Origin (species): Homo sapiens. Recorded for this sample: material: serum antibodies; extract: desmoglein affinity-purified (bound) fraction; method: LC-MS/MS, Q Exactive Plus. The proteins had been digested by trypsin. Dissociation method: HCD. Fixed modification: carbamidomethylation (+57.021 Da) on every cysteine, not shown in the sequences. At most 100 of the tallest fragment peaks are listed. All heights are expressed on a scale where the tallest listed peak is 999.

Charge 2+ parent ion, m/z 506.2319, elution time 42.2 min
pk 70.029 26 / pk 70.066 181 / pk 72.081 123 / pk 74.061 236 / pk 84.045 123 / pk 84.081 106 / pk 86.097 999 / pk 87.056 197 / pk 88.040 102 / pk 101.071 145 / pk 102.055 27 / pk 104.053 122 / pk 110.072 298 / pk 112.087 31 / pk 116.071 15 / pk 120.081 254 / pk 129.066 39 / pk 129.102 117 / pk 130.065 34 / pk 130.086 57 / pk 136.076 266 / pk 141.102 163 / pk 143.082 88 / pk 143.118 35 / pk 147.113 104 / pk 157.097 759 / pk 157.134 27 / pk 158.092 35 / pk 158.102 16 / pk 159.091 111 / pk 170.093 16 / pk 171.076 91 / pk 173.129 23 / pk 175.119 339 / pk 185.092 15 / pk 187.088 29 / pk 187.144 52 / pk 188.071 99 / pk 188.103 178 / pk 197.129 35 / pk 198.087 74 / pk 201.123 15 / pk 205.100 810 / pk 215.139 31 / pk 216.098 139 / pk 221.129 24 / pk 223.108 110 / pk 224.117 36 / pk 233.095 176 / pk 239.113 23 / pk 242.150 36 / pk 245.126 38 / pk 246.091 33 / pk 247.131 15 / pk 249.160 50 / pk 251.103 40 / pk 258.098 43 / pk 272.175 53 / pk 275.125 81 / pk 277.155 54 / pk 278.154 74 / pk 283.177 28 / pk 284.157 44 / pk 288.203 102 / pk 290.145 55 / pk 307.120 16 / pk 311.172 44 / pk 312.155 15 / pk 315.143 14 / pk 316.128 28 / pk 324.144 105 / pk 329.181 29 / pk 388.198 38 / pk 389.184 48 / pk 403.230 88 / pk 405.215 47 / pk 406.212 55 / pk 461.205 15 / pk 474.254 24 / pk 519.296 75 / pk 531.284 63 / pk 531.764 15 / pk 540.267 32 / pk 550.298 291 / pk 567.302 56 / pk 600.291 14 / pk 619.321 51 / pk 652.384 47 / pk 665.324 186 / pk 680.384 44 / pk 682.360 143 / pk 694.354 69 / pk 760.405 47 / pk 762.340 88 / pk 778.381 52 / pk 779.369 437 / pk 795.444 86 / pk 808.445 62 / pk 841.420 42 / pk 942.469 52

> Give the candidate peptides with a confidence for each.
TMNN[Deamidated]FLDR - 98%

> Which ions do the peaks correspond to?
a1 at 74.061, imm L/I at 86.097, imm N at 87.056, imm D at 88.040, imm M at 104.053, imm R-NH3 at 112.087, imm F at 120.081, y1-NH3 at 158.092, y1 at 175.119, a2 at 205.100, b2 at 233.095, y2 at 290.145, y3 at 403.230, y4 at 550.298, y5 at 665.324, y6-NH3 at 762.340, y6 at 779.369

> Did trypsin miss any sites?
There are none.